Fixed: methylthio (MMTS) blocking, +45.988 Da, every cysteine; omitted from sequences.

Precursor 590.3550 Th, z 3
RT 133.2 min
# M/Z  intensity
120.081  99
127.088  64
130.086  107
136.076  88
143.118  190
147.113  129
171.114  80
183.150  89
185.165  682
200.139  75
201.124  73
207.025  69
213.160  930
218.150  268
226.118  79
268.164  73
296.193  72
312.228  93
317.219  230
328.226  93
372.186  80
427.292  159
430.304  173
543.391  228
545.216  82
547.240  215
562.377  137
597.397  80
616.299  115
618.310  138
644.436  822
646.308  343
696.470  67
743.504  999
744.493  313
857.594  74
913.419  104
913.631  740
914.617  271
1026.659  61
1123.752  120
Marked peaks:
- 130.086: y1-NH3
- 143.118: int IG-CO
- 147.113: y1
- 171.114: int IG
- 185.165: a2
- 200.139: y2-H2O
- 201.124: y2-NH3
- 207.025: int CG
- 213.160: b2
- 218.150: y2
- 226.118: int AGP
- 268.164: int GPI
- 312.228: b3
- 317.219: y3
- 328.226: int TLL
- 427.292: int IVTL
- 430.304: y4
- 543.391: y5
- 562.377: y11^2
- 618.310: a7
- 644.436: y6
- 646.308: b7
- 743.504: y7
- 1123.752: y11
Possible sequences:
1) VLVCGAGPIGIVTLLVAK (99%)
Calculated mass: 1768.0355 Da
Matched intensity: 71%
Bonds covered: 10 of 17
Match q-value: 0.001
Protein match: Sorbitol dehydrogenase (Sord, P27867)
Species: Rattus norvegicus
Measured neutral mass: 1768.043 Da

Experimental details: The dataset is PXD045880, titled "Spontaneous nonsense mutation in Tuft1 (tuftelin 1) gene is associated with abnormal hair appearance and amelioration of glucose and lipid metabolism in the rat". The sample was prepared from Rattus norvegicus. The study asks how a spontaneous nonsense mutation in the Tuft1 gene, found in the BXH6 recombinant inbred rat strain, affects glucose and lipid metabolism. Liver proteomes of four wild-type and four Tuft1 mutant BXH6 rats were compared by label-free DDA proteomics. Sample details: strain: BXH6 recombinant inbred; material: liver; genotype: wild type. For digestion, trypsin was used. Instrument: Orbitrap Exploris 480, HCD.